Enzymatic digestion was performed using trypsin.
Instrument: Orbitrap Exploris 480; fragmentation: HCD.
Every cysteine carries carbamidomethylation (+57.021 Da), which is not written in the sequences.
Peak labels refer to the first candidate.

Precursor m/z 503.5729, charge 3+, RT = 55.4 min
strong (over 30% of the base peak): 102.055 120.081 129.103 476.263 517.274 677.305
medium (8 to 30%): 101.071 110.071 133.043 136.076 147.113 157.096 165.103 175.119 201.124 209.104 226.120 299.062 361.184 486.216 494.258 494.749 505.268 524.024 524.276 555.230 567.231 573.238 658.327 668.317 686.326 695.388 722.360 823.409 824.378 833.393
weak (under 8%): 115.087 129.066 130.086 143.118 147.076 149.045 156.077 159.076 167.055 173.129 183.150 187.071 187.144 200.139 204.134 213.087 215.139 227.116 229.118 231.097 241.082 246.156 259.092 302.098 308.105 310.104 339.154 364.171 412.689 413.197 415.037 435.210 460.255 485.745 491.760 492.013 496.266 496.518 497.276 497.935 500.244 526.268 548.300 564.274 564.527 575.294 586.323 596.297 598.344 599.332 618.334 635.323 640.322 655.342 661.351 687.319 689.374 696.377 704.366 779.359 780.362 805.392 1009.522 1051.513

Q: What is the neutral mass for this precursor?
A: Multiplying (m/z − 1.00728) by 3 gives a neutral mass of 1507.697 Da.

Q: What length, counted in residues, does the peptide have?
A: 15 residues in total.

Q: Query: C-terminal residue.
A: Histidine, written H.

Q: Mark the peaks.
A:
156.077	y1 +H
227.116	y2 +A
364.171	y3 +H
435.210	y4 +A
548.300	y5 +L
635.323	y6 +S
722.360	y7 +S
823.409	y8 +T
1051.513	y10 +DI
526.268	y10++
413.197	y12+++ +AD
157.096	b2 +VG
677.305	b14++
209.104	y2-H2O
805.392	y8-H2O
668.317	b14-H2O++
129.103	a2
302.098	internal DAD
110.071	imm H

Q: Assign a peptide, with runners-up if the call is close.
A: VGDADDITSSLAHAH
Posterior probability: 99%